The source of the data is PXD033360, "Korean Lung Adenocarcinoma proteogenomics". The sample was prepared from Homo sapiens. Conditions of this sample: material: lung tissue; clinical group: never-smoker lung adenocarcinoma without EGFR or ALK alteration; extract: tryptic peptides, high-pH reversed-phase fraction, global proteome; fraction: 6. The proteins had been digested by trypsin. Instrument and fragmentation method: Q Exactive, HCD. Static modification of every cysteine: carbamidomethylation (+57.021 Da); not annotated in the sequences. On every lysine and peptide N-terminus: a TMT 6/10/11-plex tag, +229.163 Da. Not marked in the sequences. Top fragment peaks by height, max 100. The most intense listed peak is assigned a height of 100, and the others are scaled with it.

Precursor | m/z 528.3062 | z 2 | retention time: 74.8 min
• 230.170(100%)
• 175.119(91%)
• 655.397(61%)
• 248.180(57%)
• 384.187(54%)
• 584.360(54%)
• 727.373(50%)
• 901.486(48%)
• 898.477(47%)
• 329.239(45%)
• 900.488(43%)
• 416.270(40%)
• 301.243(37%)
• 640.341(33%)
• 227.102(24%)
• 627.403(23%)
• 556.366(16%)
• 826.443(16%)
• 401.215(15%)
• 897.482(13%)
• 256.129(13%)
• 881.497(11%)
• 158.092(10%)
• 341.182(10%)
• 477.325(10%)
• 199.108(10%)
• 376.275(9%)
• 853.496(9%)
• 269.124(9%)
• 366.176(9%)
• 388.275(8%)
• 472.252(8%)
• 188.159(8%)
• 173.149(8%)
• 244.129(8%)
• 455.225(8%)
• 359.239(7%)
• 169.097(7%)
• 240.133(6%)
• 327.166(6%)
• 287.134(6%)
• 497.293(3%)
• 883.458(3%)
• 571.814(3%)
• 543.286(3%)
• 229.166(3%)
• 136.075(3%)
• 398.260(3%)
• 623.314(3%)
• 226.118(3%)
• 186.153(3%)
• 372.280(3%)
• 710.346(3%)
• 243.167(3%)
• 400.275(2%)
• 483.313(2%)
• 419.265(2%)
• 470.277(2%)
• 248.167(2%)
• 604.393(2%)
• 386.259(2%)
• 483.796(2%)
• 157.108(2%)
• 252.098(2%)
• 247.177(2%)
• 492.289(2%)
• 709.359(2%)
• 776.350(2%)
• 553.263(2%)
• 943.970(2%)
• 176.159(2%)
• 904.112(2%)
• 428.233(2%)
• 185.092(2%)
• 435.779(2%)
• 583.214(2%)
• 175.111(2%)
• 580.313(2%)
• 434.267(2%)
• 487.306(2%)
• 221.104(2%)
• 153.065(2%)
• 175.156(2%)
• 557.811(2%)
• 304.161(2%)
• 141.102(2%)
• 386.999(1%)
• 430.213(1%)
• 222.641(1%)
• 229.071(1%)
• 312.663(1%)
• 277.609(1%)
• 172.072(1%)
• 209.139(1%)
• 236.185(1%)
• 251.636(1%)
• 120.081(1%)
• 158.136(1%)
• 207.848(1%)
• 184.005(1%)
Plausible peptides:
* VSPAAPER 0.99
PTMs: only the fixed ones; Elemental formula: C43[13C]4H79N12[15N]O14; Theoretical neutral mass: 1054.5974 Da; Backbone bonds with an ion: 7 of 7; Taxon: Homo sapiens; Measured neutral mass: 1054.598 Da
What each peak is:
ion	m/z
y1 +R	175.12
y2 +E	304.16
y3 +P	401.22
y4 +A	472.25
y5 +A	543.29
y6 +P	640.34
y7 +S	727.37
b1 +V	329.24
b2 +S	416.27
b4 +PA	584.36
b5 +A	655.40
b7 +PE	881.50
y1-H2O	157.11
y1-NH3	158.09
y2-NH3	287.13
y3-NH3	384.19
y4-NH3	455.23
y6-NH3	623.31
y7-H2O	709.36
y7-NH3	710.35
b2-H2O	398.26
a1	301.24
a2	388.28
a4	556.37
a5	627.40
a7	853.50
int PA-CO	141.10
int PA	169.10
int SP	185.09
int PE-CO	199.11
int PE	227.10
int PAA	240.13
int SPA	256.13
int SPAA	327.17
intact tag	230.17